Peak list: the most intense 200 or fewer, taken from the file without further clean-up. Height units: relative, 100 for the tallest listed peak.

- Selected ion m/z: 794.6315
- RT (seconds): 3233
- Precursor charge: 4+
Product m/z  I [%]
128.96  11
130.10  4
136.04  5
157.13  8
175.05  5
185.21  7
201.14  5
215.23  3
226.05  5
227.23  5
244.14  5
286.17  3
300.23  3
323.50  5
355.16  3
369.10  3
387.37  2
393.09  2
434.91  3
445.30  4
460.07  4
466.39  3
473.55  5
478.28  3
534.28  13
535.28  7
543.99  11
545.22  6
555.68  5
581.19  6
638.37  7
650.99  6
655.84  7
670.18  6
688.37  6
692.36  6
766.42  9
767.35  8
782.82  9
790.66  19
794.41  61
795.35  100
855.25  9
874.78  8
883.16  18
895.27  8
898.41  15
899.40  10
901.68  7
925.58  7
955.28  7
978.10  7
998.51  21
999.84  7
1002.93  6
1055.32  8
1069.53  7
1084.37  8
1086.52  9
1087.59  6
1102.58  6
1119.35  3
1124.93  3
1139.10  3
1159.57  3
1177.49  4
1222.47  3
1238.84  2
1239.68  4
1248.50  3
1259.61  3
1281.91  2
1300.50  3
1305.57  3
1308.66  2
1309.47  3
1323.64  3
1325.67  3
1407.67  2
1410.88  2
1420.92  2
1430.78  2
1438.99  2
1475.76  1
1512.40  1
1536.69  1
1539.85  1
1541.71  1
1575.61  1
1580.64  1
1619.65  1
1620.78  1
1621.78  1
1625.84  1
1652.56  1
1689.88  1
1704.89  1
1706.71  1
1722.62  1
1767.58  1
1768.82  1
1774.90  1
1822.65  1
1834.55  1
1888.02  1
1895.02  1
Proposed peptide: LATDKGLSGSHLTEQTEVSHWMEFSQTR
Match confidence: 99%
Mods: none; Mass error: -2.2 ppm; Explained intensity: 21%; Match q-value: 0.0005; Order taken from the database: L1-A2, K5-H11, Q15-T16, M22-E23, F24-T27
Peak labels: 175.05: y1 | 185.21: b2 | 201.14: b4(2+) | 286.17: b3 | 534.28: b11(2+) | 638.37: y5 | 883.16: y23(3+) or y14(2+) | 898.41: y7 | 899.40: y7 isotope | 978.10: b19(2+) | 998.51: y16(2+) | 1055.32: y17(2+) | 1084.37: y8 | 1281.91: b13 | 1308.66: y10 | 1407.67: y11 | 1410.88: b14 | 1536.69: y12 | 1620.78: y13-17 | 1621.78: b16-18 | 1895.02: y15

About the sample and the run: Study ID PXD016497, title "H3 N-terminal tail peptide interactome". organism=Xenopus laevis. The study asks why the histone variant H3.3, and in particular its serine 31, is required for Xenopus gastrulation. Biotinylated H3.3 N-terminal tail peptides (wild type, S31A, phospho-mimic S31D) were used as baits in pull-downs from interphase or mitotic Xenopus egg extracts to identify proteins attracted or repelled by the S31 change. Experimental condition: material: egg extract; extract: biotinylated H3.3 N-terminal tail peptide pull-down, streptavidin beads. The protein sample was treated with trypsin for digestion. Instrument used: Orbitrap Fusion. Fragmentation used: HCD. Fragments were measured at unit resolution, so match them within 0.5 m/z.